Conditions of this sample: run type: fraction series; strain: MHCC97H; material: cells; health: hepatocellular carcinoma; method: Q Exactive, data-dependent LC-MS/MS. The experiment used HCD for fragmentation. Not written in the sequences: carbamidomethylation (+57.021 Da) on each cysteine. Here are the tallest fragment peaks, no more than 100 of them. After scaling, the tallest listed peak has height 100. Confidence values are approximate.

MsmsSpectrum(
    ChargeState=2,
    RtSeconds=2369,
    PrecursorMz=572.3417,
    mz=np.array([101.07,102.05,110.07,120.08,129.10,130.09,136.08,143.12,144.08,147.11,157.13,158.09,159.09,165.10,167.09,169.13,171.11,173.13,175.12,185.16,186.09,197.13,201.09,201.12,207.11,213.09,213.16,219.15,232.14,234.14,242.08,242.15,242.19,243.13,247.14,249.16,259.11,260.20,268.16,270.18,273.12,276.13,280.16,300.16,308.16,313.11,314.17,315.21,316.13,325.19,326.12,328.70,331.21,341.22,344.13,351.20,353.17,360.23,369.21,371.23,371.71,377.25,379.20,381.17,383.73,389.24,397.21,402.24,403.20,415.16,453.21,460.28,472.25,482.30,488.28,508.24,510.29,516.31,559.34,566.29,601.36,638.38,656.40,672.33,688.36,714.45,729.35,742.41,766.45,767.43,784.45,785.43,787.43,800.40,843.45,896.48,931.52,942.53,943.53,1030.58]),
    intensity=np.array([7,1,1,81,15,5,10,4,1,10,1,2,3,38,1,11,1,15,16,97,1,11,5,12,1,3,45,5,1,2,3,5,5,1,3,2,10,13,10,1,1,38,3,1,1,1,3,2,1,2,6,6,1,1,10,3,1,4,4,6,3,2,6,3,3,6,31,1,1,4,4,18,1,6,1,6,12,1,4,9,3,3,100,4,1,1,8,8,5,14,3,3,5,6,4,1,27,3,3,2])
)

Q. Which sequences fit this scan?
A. LVFQPVAELK
ID confidence: 99%
Alternatives: none

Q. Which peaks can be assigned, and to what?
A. 101.07: imm. Q, 102.05: imm. E, 120.08: imm. F, 129.10: y1-H2O, 130.09: y1-NH3, 143.12: VA-CO internal, 147.11: y1, 169.13: PV-CO internal, 171.11: VA internal, 185.16: a2, 197.13: PV internal, 201.09: AE internal, 213.16: b2, 219.15: VF-CO internal, 242.19: y2-H2O, 243.13: EL internal, 247.14: VF internal, 260.20: y2, 268.16: PVA internal, 276.13: FQ internal, 300.16: VAE internal, 314.17: AEL internal, 325.19: QPV internal, 328.70: y6++, 360.23: b3, 371.23: y3-H2O, 383.73: y7-H2O++, 389.24: y3, 397.21: PVAE internal, 460.28: y4, 472.25: VFQP internal, 488.28: b4, 510.29: PVAEL internal, 559.34: y5, 638.38: y6-H2O, 656.40: y6, 766.45: y7-H2O, 767.43: y7-NH3, 784.45: y7, 931.52: y8, 1030.58: y9

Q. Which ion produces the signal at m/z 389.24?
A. m/z 389.24 is identified as y3, representing the last 3 residues (ELK), charge 1+.

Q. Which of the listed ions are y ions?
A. y1, y2, y3, y4, y5, y6, y7, y8 and y9.